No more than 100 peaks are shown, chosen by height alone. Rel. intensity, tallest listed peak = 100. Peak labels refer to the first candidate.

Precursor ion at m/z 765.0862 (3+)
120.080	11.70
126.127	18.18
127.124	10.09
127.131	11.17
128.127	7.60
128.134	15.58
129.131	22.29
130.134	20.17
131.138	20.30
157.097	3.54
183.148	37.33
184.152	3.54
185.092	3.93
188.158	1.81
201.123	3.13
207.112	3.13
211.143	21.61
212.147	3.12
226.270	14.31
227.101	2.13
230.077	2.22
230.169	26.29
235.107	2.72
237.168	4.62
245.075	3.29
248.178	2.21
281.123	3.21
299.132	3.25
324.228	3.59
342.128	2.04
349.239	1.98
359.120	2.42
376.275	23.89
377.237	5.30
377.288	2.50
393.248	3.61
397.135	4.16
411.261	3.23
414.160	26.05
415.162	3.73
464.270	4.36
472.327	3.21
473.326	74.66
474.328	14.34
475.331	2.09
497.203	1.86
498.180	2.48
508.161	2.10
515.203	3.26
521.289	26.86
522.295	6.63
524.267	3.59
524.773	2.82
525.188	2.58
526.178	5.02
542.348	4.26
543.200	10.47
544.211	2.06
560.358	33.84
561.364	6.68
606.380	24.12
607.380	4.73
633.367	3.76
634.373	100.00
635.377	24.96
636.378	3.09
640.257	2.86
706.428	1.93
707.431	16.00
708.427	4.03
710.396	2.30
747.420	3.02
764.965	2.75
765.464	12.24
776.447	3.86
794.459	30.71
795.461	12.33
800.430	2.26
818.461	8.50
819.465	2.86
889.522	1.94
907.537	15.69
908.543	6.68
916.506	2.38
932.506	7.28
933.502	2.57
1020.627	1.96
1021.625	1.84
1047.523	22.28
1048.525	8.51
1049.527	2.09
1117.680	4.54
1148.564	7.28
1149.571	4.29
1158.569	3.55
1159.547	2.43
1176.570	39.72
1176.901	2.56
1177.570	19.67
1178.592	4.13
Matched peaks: 376.275: y1; 473.326: y2; 237.168: y2^2; 560.358: y3; 707.431: y4; 794.459: y5; 907.537: y6; 1020.627: y7; 1117.680: y8; 377.237: b1; 464.270: b2; 521.289: b3; 634.373: b4; 818.461: b6; 932.506: b7; 1047.523: b8; 1176.570: b9; 542.348: y3-H2O; 776.447: y5-H2O; 889.522: y6-H2O; 1158.569: b9-H2O; 1159.547: b9-NH3; 349.239: a1; 606.380: a4; 157.097: PS-CO internal; 183.148: LP-CO internal; 185.092: PS internal; 201.123: LS internal; 207.112: SF-CO internal; 211.143: LP internal; 227.101: EP internal; 230.077: ND internal; 235.107: SF internal; 245.075: DE internal; 281.123: PSN-H2O internal; 299.132: PSN internal; 324.228: PIL internal; 342.128: DEP internal; 359.120: NDE internal; 411.261: PILS internal; 414.160: PSND internal; 543.200: PSNDE internal; 640.257: PSNDEP internal; 120.080: imm F; 230.169: tag ion; 126.127: tag reporter; 127.124: tag reporter; 127.131: tag reporter; 128.127: tag reporter; 128.134: tag reporter; 129.131: tag reporter; 130.134: tag reporter; 131.138: tag reporter; 184.152: LP-CO internal isotope; 212.147: LP internal isotope; 415.162: PSND internal isotope; 474.328: y2 isotope; 475.331: y2 2nd isotope; 522.295: b3 isotope; 561.364: y3 isotope; 607.380: a4 isotope; 635.377: b4 isotope; 636.378: b4 2nd isotope; 795.461: y5 isotope; 819.465: b6 isotope; 908.543: y6 isotope; 933.502: b7 isotope; 1021.625: y7 isotope; 1048.525: b8 isotope; 1049.527: b8 2nd isotope; 1177.570: b9 isotope
Peptide candidates:
- (+229.16)-FSGLPSNDEPILSFSPK(+229.16) | firm, 99%
Elemental formula: C100[13C]8H167N21[15N]2O31 | Error: -1.7 ppm | Intensity explained: 89% | Cleavages seen: 15 of 16 | Protein: Phosphatidylinositol 4-phosphate 3-kinase C2 domain-containing subunit alpha (PIK3C2A, O00443) | Protein's organism: Homo sapiens | Observed mass: 2292.237 Da | Stretches of unproven order: P5-S6

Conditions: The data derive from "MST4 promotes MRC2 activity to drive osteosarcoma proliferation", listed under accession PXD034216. This sample is of Homo sapiens origin. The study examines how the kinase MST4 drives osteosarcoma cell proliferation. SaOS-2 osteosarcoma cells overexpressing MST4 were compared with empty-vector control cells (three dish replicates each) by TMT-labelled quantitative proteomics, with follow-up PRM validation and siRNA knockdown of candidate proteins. Recorded for this sample: strain: SaOS-2; material: osteosarcoma cells; tmt mix: MST4 overexpression and empty vector control, three replicates each. Cleavage enzyme: trypsin. Spectra from Orbitrap Fusion, fragmentation method HCD.